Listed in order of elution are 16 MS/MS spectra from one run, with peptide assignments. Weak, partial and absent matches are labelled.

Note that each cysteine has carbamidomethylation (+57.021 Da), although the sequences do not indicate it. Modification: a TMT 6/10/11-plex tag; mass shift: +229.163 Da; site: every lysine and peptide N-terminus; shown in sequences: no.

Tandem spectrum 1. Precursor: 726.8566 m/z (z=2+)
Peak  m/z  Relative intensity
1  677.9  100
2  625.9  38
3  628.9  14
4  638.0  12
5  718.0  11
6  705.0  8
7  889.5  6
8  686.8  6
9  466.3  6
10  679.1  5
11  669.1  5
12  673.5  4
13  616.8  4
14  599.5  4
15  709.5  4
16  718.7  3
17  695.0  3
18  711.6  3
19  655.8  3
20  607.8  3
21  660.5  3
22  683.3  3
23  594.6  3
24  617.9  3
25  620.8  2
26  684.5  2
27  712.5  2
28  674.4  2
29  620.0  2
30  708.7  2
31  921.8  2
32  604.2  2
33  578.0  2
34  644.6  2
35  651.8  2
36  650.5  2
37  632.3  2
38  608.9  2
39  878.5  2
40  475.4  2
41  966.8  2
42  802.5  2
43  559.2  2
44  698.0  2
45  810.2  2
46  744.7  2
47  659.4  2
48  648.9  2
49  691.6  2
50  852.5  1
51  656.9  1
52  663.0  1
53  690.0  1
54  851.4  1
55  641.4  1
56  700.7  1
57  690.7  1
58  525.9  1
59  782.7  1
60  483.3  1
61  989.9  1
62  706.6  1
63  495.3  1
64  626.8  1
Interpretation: no reliable match

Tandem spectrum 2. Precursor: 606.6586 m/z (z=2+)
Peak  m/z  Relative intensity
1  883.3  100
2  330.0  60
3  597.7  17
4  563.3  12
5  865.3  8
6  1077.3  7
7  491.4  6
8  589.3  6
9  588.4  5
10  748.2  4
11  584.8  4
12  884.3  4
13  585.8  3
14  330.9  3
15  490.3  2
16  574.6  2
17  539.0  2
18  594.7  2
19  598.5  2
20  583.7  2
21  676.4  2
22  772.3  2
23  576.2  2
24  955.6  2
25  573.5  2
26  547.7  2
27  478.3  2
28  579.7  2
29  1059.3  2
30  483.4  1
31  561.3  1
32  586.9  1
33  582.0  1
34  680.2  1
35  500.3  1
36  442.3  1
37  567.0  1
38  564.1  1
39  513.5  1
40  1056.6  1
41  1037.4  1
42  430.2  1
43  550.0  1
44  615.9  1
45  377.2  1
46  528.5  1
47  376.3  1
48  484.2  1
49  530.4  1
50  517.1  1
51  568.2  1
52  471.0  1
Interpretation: none found

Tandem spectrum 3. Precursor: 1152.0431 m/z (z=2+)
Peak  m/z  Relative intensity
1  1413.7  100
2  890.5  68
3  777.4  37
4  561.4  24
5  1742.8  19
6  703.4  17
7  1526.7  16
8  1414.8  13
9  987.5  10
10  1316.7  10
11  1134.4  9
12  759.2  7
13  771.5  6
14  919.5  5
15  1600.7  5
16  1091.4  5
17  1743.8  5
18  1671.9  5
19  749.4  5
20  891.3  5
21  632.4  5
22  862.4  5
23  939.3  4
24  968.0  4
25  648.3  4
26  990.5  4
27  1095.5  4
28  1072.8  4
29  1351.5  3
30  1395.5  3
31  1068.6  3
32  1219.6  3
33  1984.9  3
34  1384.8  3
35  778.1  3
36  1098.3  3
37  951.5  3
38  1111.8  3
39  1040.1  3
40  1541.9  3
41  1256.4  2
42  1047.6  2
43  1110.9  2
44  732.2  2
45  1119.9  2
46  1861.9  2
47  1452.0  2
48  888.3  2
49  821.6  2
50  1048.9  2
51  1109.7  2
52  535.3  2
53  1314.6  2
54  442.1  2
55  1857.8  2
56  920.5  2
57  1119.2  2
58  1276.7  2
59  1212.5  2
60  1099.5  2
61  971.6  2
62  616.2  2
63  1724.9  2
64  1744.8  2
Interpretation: SEDSELPPQTASEAPSEGSR
Certainty: 99%
Alternatives: nothing close
Molecular formula: C91[13C]4H152N25[15N]O40
Protein: SH3 and PX domain-containing protein 2A (SH3PXD2A, Q5TCZ1)
Location: 797-816
Species: Homo sapiens
Peak assignments: {"535.3": "y5+", "561.4": "b3+", "632.4": "y6+", "648.3": "b4+", "703.4": "y7+", "749.4": "a5+", "759.2": "b5-H2O+", "777.4": "b5+", "862.4": "a6+", "890.5": "b6+", "891.3": "b6+ isotope", "919.5": "y9+", "920.5": "y9+ isotope", "987.5": "b7+", "990.5": "y10+", "1091.4": "y11+", "1219.6": "y12+", "1316.7": "y13+", "1384.8": "b11+", "1413.7": "y14+", "1414.8": "y14+ isotope", "1526.7": "y15+", "1600.7": "b13+", "1671.9": "b14+", "1724.9": "y17-H2O+", "1742.8": "y17+", "1743.8": "y17+ isotope", "1857.8": "y18+", "1984.9": "b17+"}

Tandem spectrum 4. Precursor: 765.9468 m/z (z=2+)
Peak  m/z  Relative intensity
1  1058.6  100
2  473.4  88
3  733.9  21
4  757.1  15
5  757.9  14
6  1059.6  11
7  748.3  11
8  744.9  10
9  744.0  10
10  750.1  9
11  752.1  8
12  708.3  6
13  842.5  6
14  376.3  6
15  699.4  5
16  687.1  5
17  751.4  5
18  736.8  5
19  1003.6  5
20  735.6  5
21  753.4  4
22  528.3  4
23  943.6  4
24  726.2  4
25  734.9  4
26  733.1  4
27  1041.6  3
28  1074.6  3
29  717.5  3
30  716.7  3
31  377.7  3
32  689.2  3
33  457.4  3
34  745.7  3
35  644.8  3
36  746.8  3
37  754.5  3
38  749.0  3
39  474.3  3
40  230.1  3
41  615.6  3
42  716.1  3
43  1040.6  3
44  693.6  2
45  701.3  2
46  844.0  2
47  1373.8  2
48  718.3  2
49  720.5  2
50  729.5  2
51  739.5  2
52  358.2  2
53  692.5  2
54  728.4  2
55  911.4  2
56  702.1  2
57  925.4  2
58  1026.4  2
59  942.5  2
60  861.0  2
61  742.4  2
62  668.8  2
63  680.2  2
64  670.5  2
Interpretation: QVASNLTDPK
Certainty: 99%
Alternatives: nothing close
Molecular formula: C61[13C]8H117N15[15N]2O21
Protein: Spatacsin (SPG11, Q96JI7)
Location: 1042-1051
Species: Homo sapiens
Peak assignments: {"358.2": "b1+", "376.3": "y1+", "457.4": "b2+", "473.4": "y2+", "474.3": "y2+ isotope", "528.3": "b3+", "729.5": "b5+", "757.1": "p-H2O++", "842.5": "b6+", "943.6": "b7+", "1003.6": "y7+", "1040.6": "b8-H2O+", "1041.6": "b8-NH3+", "1058.6": "b8+", "1059.6": "b8+ isotope", "1074.6": "y8+"}

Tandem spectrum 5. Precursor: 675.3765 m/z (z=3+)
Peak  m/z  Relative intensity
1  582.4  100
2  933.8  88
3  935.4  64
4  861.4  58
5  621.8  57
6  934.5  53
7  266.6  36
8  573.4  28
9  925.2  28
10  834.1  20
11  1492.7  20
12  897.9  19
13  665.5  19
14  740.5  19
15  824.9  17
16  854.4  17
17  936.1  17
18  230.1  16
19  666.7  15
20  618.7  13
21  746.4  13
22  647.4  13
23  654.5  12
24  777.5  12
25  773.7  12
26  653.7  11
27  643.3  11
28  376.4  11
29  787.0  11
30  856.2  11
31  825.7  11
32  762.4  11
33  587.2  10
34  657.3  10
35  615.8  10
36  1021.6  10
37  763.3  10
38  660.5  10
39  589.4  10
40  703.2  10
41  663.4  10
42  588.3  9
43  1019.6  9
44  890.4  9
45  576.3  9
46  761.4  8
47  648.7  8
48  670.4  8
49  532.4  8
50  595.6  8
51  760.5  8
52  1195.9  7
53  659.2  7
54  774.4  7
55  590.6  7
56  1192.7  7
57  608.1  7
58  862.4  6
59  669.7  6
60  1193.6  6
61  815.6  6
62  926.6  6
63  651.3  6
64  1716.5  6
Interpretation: SSTIQDQQLFDRK
Certainty: 95%
Alternatives: nothing close
Molecular formula: C82[13C]8H148N22[15N]2O28
Protein: Actin-binding protein WASF1 (WASF1, Q92558)
Location: 103-115
Species: Homo sapiens
Peak assignments: {"266.6": "y2++", "376.4": "y1+", "532.4": "y2+", "573.4": "y7-H2O++", "582.4": "y7++", "615.8": "b9++", "647.4": "y3+", "669.7": "p-H2O+++", "746.4": "b5+", "760.5": "y10++", "777.5": "y4-NH3+", "824.9": "b12++", "854.4": "y12++", "861.4": "b6+", "862.4": "b6+ isotope", "890.4": "y5-NH3+", "1492.7": "b11+"}

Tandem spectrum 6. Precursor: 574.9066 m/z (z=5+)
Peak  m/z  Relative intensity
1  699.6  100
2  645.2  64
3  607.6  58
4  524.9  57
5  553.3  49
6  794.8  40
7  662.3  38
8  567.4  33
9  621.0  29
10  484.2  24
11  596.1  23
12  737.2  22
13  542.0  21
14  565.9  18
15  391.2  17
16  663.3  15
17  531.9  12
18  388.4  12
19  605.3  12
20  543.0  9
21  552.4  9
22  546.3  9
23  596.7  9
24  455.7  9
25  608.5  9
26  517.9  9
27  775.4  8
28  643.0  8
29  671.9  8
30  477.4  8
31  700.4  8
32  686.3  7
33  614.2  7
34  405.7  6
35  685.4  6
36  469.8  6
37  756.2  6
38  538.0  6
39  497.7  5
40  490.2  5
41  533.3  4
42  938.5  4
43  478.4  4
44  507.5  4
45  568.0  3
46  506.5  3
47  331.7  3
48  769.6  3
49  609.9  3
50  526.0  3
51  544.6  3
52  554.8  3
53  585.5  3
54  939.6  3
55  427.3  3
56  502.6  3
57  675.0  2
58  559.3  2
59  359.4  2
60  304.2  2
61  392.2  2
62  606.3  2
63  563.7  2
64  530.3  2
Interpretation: no confident match

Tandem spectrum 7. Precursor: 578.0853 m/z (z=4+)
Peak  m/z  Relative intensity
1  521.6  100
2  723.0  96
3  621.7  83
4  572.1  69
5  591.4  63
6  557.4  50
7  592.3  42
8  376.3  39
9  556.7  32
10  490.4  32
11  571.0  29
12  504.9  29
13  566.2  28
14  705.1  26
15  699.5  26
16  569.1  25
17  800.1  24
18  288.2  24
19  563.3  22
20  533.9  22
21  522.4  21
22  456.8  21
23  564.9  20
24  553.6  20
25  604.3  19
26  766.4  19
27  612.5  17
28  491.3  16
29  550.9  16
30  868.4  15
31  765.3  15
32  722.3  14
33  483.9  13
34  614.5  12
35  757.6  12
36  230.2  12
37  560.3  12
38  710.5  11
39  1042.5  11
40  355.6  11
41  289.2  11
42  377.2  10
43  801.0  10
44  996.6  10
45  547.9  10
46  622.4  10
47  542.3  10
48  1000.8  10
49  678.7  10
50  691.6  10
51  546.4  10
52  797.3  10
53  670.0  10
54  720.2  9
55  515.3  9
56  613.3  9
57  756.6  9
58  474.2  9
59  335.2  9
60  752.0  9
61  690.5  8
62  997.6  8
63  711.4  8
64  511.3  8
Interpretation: unidentified

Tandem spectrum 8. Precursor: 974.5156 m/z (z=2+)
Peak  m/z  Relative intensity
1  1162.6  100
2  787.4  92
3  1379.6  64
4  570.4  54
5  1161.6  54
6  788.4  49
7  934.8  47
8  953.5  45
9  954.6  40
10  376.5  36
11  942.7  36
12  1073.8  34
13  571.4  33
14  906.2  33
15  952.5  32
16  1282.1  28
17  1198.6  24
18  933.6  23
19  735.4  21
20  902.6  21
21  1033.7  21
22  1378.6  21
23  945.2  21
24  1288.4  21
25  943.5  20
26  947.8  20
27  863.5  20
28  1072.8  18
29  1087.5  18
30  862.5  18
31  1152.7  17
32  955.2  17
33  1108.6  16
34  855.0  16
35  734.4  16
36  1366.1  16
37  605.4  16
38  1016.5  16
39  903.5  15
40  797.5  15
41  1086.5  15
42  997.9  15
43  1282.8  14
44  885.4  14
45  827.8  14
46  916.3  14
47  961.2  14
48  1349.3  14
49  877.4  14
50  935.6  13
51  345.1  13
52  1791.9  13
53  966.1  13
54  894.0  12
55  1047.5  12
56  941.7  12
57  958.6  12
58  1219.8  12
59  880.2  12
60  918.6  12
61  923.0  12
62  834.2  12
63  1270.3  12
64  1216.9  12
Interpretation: DLFEQALDGCPPK
Certainty: 99%
Alternatives: nothing close
Molecular formula: C81[13C]8H140N18[15N]2O26S
Protein: Pre-mRNA-splicing factor SYF1 (XAB2, Q9HCS7)
Location: 578-590
Species: Homo sapiens
Peak assignments: {"345.1": "b1+", "376.5": "y1+", "570.4": "y3+", "605.4": "b3+", "734.4": "b4+", "787.4": "y5+", "788.4": "y5+ isotope", "862.5": "b5+", "885.4": "y6-NH3+", "902.6": "y6+", "903.5": "y6+ isotope", "933.6": "b6+", "1086.5": "y8+", "1161.6": "b8+", "1378.6": "b10+"}

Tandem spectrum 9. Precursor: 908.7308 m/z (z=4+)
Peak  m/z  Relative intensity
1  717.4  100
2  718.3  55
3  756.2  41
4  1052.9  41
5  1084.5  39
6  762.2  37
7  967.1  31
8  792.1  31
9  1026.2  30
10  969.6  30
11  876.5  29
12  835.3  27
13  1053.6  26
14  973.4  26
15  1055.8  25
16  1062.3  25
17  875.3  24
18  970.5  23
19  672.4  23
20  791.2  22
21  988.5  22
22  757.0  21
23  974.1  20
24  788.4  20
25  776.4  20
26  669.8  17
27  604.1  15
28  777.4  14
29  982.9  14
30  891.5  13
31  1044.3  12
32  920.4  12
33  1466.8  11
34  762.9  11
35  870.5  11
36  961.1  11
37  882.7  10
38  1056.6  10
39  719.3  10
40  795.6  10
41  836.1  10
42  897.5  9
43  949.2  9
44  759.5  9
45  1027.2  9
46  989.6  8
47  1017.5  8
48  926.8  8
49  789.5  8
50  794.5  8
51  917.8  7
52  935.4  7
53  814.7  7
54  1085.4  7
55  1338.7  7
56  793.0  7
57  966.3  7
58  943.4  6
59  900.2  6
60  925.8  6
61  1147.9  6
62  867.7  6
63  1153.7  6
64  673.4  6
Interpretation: DEVVSPLPSALQGPSGSLSAPPAASVISAPPSSSSR
Certainty: 90%
Alternatives: nothing close
Molecular formula: C154[13C]4H260N41[15N]O55
Protein: 7SK snRNA methylphosphate capping enzyme (MEPCE, Q7L2J0)
Location: 326-361
Species: Homo sapiens
Peak assignments: {"672.4": "b4+", "673.4": "b4+ isotope", "717.4": "y7+", "718.3": "y7+ isotope", "756.2": "y16++", "759.5": "b5+", "762.2": "b13++", "788.4": "y8+", "789.5": "y8+ isotope", "835.3": "y18++", "875.3": "y9+", "891.5": "y19++", "969.6": "b7+", "982.9": "b18++", "988.5": "y10+", "989.6": "y10+ isotope", "1026.2": "b19++", "1052.9": "b20-H2O++", "1055.8": "y23++", "1084.5": "y24++", "1153.7": "b9+"}

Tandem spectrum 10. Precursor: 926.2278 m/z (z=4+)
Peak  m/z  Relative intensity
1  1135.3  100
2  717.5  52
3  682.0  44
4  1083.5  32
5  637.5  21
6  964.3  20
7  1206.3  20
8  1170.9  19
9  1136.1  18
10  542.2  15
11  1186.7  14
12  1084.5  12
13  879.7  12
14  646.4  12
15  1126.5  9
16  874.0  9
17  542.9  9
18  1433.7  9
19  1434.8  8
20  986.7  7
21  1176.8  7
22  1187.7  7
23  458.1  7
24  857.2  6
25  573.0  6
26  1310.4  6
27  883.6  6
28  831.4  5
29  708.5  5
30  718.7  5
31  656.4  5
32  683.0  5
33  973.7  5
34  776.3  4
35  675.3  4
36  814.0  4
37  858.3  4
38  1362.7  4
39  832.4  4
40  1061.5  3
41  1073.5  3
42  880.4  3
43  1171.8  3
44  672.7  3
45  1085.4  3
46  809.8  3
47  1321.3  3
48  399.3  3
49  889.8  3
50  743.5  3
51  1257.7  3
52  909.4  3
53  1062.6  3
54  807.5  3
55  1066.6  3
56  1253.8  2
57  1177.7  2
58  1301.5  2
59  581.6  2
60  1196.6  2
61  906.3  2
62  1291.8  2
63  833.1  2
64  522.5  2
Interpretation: SLGGSSLTETEAAPSLTLPSVDYIPQDSPTPSVR
Certainty: 90%
Alternatives: nothing close
Molecular formula: C158[13C]4H262N39[15N]O58
Protein: Uncharacterized protein C6orf132 (C6orf132, Q5T0Z8)
Location: 531-564
Species: Homo sapiens
Peak assignments: {"458.1": "y4+", "542.2": "y5-NH3+ or y10++", "646.4": "b11++", "656.4": "y6+", "682.0": "b12++", "717.5": "b13++", "743.5": "y7+", "831.4": "b7+", "832.4": "b7+ isotope", "879.7": "y16++", "1061.5": "b9+", "1062.6": "b9+ isotope", "1083.5": "y10+", "1084.5": "y10+ isotope", "1126.5": "y21-NH3++ or y21-H2O++", "1135.3": "y21++", "1170.9": "y22++", "1196.6": "y11+", "1206.3": "y23++", "1253.8": "b23++", "1291.8": "b11+", "1310.4": "b24++", "1321.3": "y25++", "1362.7": "b12+", "1433.7": "b13+", "1434.8": "b13+ isotope"}

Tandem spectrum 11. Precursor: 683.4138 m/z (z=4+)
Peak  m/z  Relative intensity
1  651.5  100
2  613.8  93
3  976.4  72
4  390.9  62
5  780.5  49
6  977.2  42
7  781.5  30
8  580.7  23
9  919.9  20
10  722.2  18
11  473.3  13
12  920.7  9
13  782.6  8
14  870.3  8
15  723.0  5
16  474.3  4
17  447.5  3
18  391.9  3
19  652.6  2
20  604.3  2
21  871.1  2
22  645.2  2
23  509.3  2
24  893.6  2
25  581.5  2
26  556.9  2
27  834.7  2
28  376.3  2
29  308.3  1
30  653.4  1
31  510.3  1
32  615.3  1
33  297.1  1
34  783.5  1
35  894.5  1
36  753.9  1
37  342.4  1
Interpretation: RPLEATFDLGIPQAVLPPLPK
Certainty: 90%
Alternatives: nothing close
Molecular formula: C123[13C]8H214N28[15N]2O32
Protein: Muscleblind-like protein 1 (MBNL1, Q9NR56)
Location: 279-299
Species: Homo sapiens
Peak assignments: {"390.9": "y5++", "447.5": "y6++", "473.3": "y2+", "474.3": "y2+ isotope", "580.7": "b8++", "722.2": "b11++", "780.5": "y5+", "781.5": "y5+ isotope", "870.3": "b14++", "919.9": "b15++", "976.4": "b16++"}

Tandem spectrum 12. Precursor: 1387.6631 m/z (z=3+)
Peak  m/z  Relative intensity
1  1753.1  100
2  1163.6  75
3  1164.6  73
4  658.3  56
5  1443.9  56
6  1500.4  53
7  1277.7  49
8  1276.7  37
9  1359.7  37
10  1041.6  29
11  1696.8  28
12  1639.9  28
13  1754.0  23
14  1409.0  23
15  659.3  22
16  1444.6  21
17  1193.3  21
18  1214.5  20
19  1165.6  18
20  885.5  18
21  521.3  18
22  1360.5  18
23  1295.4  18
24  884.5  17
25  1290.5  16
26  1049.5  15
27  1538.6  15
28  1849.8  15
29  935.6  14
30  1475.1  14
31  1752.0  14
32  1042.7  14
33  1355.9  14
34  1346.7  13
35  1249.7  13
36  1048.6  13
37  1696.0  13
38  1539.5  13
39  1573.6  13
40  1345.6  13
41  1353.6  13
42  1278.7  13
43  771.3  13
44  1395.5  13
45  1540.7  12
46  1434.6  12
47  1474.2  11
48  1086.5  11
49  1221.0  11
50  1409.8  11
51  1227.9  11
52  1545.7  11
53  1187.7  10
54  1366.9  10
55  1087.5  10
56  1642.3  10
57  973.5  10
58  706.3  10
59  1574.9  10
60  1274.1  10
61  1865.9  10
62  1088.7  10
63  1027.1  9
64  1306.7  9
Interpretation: AFEETQIDIPGGGSHGGSTMSLWEVMQSDLIPEEQR
Certainty: 90%
Alternatives: nothing close
Molecular formula: C176[13C]4H279N46[15N]O62S2
Protein: Plectin (PLEC, Q15149)
Location: 3703-3738
Species: Homo sapiens
Peak assignments: {"658.3": "y5+", "659.3": "y5+ isotope", "706.3": "b4+", "771.3": "y6+", "884.5": "y7+", "935.6": "b6+", "1027.1": "b19-H2O++", "1048.6": "b7+", "1086.5": "y9+", "1163.6": "b8+", "1214.5": "y10+", "1276.7": "b9+", "1345.6": "y11+", "1346.7": "y11+ isotope", "1409.0": "b25++", "1444.6": "y12+", "1474.2": "b26++", "1538.6": "b27++", "1696.0": "b30++"}

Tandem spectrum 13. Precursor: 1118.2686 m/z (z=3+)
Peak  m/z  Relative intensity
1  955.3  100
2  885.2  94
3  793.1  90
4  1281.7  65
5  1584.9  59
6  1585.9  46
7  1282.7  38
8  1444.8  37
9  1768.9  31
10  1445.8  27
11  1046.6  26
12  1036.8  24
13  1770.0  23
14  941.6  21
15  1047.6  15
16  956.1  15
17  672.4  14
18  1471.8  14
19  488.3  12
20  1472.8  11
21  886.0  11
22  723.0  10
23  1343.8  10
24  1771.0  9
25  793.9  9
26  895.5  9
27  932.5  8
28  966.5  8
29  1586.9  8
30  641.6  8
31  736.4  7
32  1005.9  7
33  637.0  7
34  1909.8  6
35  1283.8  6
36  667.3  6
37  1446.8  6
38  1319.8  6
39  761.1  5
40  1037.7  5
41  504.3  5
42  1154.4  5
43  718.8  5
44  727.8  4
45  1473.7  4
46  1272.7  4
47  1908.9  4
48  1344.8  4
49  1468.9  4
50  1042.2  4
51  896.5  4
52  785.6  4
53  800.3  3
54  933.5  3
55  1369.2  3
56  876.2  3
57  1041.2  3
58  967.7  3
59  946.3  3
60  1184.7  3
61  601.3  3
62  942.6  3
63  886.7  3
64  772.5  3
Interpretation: TVLELM[+15.9949]NPEAQLPQVYPFAADLYQK
Certainty: 99%
Alternatives: nothing close
Molecular formula: C149[13C]8H244N32[15N]2O44S
Protein: Ras GTPase-activating-like protein IQGAP1 (IQGAP1, P46940)
Location: 407-431
Species: Homo sapiens
Peak assignments: {"504.3": "y2+", "641.6": "y9++", "667.3": "y3+", "672.4": "b4+", "723.0": "y10++", "772.5": "y11++", "785.6": "b5+", "793.1": "b12++", "885.2": "y13++", "895.5": "y5+", "932.5": "b6+", "933.5": "b6+ isotope", "941.6": "y14++", "946.3": "b15-H2O++", "955.3": "b15++", "966.5": "y6+", "967.7": "y6+ isotope", "1036.8": "b16++", "1041.2": "y16++", "1046.6": "b7+", "1047.6": "b7+ isotope", "1154.4": "y18++", "1184.7": "y8+", "1272.7": "b9+", "1281.7": "y9+", "1282.7": "y9+ isotope", "1343.8": "b10+ or b22++", "1444.8": "y10+", "1445.8": "y10+ isotope", "1471.8": "b11+", "1472.8": "b11+ isotope", "1584.9": "b12+", "1585.9": "b12+ isotope", "1768.9": "y13+", "1770.0": "y13+ isotope", "1908.9": "b15+"}

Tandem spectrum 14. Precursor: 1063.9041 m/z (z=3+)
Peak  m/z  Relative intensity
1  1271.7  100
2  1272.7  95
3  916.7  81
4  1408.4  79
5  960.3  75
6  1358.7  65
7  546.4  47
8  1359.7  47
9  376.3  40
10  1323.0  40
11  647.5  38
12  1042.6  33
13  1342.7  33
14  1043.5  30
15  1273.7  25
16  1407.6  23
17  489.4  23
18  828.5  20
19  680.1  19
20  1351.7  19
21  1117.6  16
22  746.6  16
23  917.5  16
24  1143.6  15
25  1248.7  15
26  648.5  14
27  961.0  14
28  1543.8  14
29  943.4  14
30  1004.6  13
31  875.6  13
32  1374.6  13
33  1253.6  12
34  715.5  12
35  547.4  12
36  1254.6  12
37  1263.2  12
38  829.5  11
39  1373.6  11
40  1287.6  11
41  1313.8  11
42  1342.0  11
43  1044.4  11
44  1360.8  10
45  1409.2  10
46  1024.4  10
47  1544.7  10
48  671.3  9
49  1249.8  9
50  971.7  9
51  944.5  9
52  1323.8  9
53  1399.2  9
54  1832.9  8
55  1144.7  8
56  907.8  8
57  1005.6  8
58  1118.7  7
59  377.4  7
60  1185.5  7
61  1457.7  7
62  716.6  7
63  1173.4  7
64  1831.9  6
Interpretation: ASDVLLDVTQSPGDGSGLMLEEVTGLK
Certainty: 99%
Alternatives: nothing close
Molecular formula: C132[13C]8H235N31[15N]2O48S
Protein: ATPase family gene 2 protein homolog A (AFG2A, Q8NB90)
Location: 264-290
Species: Homo sapiens
Peak assignments: {"376.3": "y1+", "377.4": "y1+ isotope", "489.4": "y2+", "546.4": "y3+", "547.4": "y3+ isotope", "647.5": "y4+", "648.5": "y4+ isotope", "680.1": "b11++", "715.5": "b5+", "716.6": "b5+ isotope", "746.6": "y5+", "828.5": "b6+", "829.5": "b6+ isotope", "875.6": "y6+", "907.8": "y16-H2O++", "916.7": "y16++", "943.4": "b7+", "944.5": "b7+ isotope", "960.3": "y17++", "971.7": "b18++", "1004.6": "y7+", "1005.6": "y7+ isotope", "1024.4": "y18++", "1042.6": "b8+", "1117.6": "y8+", "1118.7": "y8+ isotope", "1143.6": "b9+", "1144.7": "b9+ isotope", "1173.4": "y21-NH3++", "1248.7": "y9+", "1249.8": "y9+ isotope", "1253.6": "b10-H2O+", "1254.6": "b10-H2O+ isotope", "1263.2": "b23-H2O++", "1271.7": "b10+", "1272.7": "b10+ isotope", "1313.8": "b24-H2O++", "1323.0": "b24++", "1358.7": "b11+", "1359.7": "b11+ isotope", "1407.6": "b26++", "1831.9": "y16+", "1832.9": "y16+ isotope"}

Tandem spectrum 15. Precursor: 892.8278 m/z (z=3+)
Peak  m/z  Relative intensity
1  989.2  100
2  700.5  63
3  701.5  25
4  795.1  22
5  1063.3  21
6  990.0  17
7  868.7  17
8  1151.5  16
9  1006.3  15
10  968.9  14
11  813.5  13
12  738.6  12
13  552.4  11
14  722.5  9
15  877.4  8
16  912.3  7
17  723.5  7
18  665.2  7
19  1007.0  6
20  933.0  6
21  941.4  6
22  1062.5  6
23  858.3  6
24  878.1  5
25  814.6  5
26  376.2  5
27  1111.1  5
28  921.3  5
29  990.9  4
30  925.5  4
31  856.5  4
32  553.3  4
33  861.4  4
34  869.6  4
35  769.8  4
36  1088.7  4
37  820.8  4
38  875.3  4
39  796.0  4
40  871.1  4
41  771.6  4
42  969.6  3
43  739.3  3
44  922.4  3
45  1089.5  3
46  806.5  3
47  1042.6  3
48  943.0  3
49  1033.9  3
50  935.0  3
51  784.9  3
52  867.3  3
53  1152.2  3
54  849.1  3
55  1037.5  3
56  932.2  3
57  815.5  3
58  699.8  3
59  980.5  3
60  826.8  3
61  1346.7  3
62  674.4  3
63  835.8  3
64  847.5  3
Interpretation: IM[+15.9949]ALGNEDGSIEIFQIPNLK
Certainty: 90%
Alternatives: nothing close
Molecular formula: C114[13C]8H200N26[15N]2O36S
Protein: Gem-associated protein 5 (GEMIN5, Q8TEQ6)
Location: 550-569
Species: Homo sapiens
Peak assignments: {"376.2": "y1+", "674.4": "b4+", "700.5": "y4+", "701.5": "y4+ isotope", "722.5": "y10++", "738.6": "b12++", "813.5": "y5+", "814.6": "y5+ isotope", "868.7": "b14++", "941.4": "y6+", "989.2": "b16++", "1037.5": "b17++", "1088.7": "y7+", "1151.5": "b19++", "1346.7": "b11+"}

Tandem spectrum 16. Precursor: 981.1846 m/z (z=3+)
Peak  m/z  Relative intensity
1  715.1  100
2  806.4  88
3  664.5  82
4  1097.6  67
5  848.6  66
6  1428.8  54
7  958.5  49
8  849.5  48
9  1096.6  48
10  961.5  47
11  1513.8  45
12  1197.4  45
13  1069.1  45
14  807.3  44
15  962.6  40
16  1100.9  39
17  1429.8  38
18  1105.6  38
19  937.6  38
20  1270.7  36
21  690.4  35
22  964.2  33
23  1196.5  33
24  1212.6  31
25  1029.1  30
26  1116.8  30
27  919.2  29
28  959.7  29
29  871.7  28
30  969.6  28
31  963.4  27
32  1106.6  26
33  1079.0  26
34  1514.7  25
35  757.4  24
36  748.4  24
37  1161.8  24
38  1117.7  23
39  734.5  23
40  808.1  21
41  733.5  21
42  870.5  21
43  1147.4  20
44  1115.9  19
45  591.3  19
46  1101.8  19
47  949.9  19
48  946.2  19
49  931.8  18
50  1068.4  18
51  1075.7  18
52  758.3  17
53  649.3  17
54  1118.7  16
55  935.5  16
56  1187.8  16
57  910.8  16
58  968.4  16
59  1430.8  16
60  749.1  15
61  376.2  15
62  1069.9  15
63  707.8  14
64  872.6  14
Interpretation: ESTCVPPNNVSVPLLM[+15.9949]PLVTLMER
Certainty: 90%
Alternatives: nothing close
Molecular formula: C125[13C]4H218N31[15N]O39S3
Protein: Breast cancer anti-estrogen resistance protein 3 (BCAR3, O75815)
Location: 696-719
Species: Homo sapiens
Peak assignments: {"649.3": "y5+", "715.1": "y12++", "748.4": "y6+", "757.4": "b12++", "806.4": "b5+", "807.3": "b5+ isotope", "919.2": "b15++", "958.5": "y8+", "959.7": "y8+ isotope", "1069.1": "y19++", "1097.6": "b18++", "1105.6": "y9+", "1106.6": "y9+ isotope", "1147.4": "b19++", "1428.8": "y12+", "1429.8": "y12+ isotope", "1513.8": "b12+", "1514.7": "b12+ isotope"}

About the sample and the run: Sample organism: Homo sapiens. Sample conditions: fraction: 2. Peptides were produced with trypsin as the protease. Fragmentation: CID; instrument: Orbitrap Fusion Lumos. Fragment tolerance: 0.5 m/z.